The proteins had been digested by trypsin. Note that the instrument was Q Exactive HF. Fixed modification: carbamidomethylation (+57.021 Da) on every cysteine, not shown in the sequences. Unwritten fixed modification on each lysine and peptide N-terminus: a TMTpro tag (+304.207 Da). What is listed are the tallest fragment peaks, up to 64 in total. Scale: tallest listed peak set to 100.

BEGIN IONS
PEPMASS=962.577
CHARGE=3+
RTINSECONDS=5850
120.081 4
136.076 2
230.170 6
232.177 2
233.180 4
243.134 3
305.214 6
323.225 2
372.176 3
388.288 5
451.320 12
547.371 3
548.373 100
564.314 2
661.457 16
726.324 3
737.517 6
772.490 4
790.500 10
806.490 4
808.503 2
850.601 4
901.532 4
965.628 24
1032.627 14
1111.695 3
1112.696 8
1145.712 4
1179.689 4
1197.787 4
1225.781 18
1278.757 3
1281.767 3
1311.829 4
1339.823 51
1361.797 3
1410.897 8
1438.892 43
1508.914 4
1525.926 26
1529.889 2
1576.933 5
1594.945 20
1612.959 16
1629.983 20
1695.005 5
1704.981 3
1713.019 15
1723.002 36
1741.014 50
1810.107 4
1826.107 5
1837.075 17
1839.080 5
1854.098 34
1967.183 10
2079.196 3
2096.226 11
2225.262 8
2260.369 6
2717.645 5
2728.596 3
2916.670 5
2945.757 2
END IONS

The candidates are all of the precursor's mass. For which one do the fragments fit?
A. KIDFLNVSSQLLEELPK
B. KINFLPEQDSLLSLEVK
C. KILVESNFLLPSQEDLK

A: KIDFLNVSSQLLEELPK. b and y ions with a match: 20 for A, 4 for B and 3 for C.

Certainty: 0.99
Matched peaks: 548.373 y2, 1339.823 b6, 1741.014 b10, 1438.892 b7, 1723.002 b10-H2O, 1854.098 b11, 1525.926 b8, 965.628 b3, 1594.945 b9-H2O, 1225.781 b5, 1837.075 b11-NH3, 1612.959 b9, 661.457 y3, 1713.019 a10, 1032.627 y6, 451.320 y1, 2096.226 b13, 790.500 y4, 1967.183 b12, 1410.897 a7, 1112.696 b4, 2225.262 b14, 737.517 b1, 305.214 intact tag, 1826.107 a11, 1145.712 y7, 901.532 y5-H2O, 1311.829 a6, 850.601 b2, 1197.787 a5, 120.081 F immonium, 772.490 y4-H2O, 243.134 internal LE, 2079.196 b13-NH3, 372.176 internal LEE, 1529.889 y11-NH3